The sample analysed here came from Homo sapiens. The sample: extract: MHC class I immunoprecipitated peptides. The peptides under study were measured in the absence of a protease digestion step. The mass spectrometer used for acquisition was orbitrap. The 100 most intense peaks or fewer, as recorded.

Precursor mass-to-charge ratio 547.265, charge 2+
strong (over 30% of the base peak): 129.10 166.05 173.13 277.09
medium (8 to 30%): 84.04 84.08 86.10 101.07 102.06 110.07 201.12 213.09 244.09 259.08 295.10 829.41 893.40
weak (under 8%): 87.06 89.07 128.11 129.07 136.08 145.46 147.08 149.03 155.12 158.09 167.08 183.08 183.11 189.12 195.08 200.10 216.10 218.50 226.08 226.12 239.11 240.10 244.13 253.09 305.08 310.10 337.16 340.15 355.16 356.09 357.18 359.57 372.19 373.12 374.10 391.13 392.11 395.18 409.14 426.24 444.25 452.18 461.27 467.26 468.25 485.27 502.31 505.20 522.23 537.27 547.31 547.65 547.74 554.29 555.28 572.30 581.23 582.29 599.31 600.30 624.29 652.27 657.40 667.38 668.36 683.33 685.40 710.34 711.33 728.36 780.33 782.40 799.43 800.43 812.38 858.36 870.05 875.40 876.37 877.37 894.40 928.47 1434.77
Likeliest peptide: TVKDQLNEM[Oxidation]
Estimated probability: 0.99
Other possibilities: none in contention
Modified residues: oxidation on M9
Molecular formula: C44H76N12O18S
Monoisotopic mass: 1092.5121 Da
Share of listed intensity explained: 66%
Residues the ladder does not order: T1-V2, K3-D4
What each peak is: 84.04 is E-18 immonium, 84.08 is K-17 immonium, 86.10 is L/I immonium, 87.06 is N immonium, 101.07 is Q immonium, 102.06 is E immonium, 166.05 is y1, 173.13 is a2, 183.11 is b2-18, 201.12 is b2, 216.10 is int DQ-28, 244.09 is int DQ, 244.13 is int KD, 277.09 is y2-18, 295.10 is y2, 357.18 is int DQL, 372.19 is int KDQ, 391.13 is y3-18, 392.11 is y3-17, 409.14 is y3, 426.24 is b4-18, 444.25 is b4, 485.27 is int KDQL, 505.20 is y4-17, 522.23 is y4, 554.29 is b5-18, 555.28 is b5-17, 572.30 is b5, 657.40 is a6, 667.38 is b6-18, 668.36 is b6-17, 685.40 is b6, 782.40 is b7-17, 799.43 is b7, 800.43 is b7 isotope, 829.41 is y7-64, 875.40 is y7-18, 876.37 is y7-17, 893.40 is y7, 928.47 is b8